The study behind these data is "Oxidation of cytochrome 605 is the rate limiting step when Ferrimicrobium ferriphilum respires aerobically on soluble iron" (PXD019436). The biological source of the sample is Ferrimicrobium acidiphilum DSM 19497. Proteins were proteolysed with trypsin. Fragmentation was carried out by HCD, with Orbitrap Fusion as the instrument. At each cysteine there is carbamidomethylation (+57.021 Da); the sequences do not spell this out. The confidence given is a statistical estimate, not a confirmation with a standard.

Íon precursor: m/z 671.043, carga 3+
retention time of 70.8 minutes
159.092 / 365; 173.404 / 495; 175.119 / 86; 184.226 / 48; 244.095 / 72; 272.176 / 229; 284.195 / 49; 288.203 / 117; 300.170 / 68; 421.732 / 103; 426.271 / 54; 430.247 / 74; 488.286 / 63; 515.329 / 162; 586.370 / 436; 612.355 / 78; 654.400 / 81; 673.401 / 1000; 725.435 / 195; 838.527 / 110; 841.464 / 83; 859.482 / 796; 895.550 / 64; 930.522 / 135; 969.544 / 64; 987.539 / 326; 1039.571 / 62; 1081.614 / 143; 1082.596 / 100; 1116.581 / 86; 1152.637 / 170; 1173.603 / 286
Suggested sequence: WIGLLAALGEGAWSANLLR (very strong, 99%)
Mods: none
Calculated mass: 2010.1051 Da
Matched intensity: 85%
From protein: NADH-quinone oxidoreductase subunit N (nuoN, A0A0D8FXH9)
Species: Ferrimicrobium acidiphilum
Measured neutral mass: 2010.107 Da
Assigned peaks:
y1	175.119
y2	288.203
y4	515.329
y5	586.370
y6	673.401
y7	859.482
y7 2+	430.247
y8	930.522
y9	987.539
y10	1116.581
y11	1173.603
b2	300.170
b6	654.400
b7	725.435
b8	838.527
b9	895.550
b11	1081.614
b12	1152.637
y7-H2O	841.464
y7-NH3 2+	421.732
y9-H2O	969.544
a2	272.176
internal GEG	244.095
imm W	159.092